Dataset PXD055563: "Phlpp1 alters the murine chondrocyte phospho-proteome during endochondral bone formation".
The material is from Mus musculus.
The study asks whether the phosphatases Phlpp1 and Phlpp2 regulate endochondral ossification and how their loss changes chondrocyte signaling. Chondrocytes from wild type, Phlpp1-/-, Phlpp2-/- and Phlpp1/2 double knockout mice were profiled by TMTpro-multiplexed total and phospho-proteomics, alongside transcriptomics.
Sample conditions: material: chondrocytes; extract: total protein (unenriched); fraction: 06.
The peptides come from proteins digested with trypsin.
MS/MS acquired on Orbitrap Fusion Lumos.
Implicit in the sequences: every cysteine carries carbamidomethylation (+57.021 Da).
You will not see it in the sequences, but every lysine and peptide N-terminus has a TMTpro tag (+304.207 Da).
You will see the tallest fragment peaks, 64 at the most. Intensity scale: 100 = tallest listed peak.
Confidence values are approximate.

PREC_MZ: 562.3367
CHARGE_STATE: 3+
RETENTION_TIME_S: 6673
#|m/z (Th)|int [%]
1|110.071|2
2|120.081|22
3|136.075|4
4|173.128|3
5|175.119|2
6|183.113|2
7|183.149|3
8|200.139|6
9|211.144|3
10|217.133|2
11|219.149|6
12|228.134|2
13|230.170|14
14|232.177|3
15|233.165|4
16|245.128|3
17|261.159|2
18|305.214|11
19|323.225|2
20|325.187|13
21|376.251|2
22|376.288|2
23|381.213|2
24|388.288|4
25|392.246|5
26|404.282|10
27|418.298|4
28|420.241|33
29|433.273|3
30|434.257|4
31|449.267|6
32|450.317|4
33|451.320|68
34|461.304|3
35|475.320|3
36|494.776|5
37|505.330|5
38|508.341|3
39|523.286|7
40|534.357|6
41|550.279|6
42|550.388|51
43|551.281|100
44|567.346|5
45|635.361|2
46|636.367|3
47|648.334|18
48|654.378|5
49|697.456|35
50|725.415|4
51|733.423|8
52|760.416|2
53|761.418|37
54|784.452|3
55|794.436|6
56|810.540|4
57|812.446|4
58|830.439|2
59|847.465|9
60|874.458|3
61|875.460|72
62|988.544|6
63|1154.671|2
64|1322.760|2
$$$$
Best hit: DMPLNIFVK - 99%
Modified residues: only the fixed ones; Molecular formula: C66[13C]14H131N13[15N]4O19S; Theoretical neutral mass: 1683.9879 Da; Mass error: +0.2 ppm; Bond coverage: 8 of 8; From protein: Protein furry homolog (Fry, E9Q8I9); Organism: Mus musculus; Measured neutral mass: 1683.988 Da
Identified fragments: 120.081 = immonium F | 183.149 = PL-CO internal | 200.139 = LN-CO internal | 211.144 = PL internal | 228.134 = LN internal | 233.165 = IF-CO internal | 261.159 = IF internal | 305.214 = cleaved tag | 325.187 = PLN internal | 392.246 = a1 | 420.241 = b1 | 451.320 = y1 | 523.286 = a2 | 550.388 = y2 | 551.281 = b2 | 648.334 = b3 | 697.456 = y3 | 733.423 = a4 | 761.418 = b4 | 810.540 = y4 | 847.465 = a5 | 875.460 = b5 | 988.544 = b6